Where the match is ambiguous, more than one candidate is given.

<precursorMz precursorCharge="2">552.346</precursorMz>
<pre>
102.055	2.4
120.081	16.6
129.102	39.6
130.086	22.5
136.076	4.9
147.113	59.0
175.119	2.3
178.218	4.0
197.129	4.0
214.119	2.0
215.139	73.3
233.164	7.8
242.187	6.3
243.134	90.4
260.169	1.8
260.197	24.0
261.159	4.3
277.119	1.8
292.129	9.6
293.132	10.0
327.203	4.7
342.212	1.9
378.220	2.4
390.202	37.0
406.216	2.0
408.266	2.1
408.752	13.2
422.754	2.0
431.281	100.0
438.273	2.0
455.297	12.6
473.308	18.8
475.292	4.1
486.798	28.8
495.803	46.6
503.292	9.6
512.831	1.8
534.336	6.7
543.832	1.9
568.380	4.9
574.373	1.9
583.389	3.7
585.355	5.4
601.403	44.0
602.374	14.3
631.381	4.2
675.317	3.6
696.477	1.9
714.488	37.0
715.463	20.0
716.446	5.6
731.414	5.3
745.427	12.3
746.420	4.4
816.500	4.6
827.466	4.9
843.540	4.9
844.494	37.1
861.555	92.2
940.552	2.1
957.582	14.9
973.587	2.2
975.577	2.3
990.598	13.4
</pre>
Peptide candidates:
* LEFLKNVLK | high, 99%
Elemental formula: C53H90N12O13 | Matched intensity: 86% | Bond coverage: 8 of 8 | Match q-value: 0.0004 | Neutral mass: 1102.677 Da
Peak identities:
* 147.11 = y1+
* 260.20 = y2+
* 473.31 = y4+
* 601.40 = y5+
* 714.49 = y6+
* 861.56 = y7+
* 431.28 = y7++
* 990.60 = y8+
* 495.80 = y8++
* 243.13 = b2+
* 390.20 = b3+
* 503.29 = b4+
* 631.38 = b5+
* 745.43 = b6+
* 844.49 = b7+
* 422.75 = b7++
* 957.58 = b8+
* 129.10 = y1-H2O+
* 130.09 = y1-NH3+
* 242.19 = y2-H2O+
* 455.30 = y4-H2O+
* 486.80 = y8-H2O++
* 827.47 = b7-NH3+
* 940.55 = b8-NH3+
* 215.14 = a2+
* 475.29 = a4+
* 816.50 = a7+
* 543.83 = precursor-NH3++
* 214.12 = internal-NV
* 233.16 = internal-FL-CO
* 261.16 = internal-FL
* 277.12 = internal-EF
* 327.20 = internal-NVL
* 342.21 = internal-KNV
* 102.06 = immonium E
* 120.08 = immonium F
* 746.42 = b6+ iso1

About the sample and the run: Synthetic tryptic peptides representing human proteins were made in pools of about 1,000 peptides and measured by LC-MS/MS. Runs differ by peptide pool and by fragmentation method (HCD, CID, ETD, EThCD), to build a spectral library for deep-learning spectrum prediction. Sample details: run type: standard; material: synthetic tryptic peptide pool. Acquisition details: instrument Orbitrap Fusion ETD, fragmentation HCD. Sample: chemically synthesised peptides.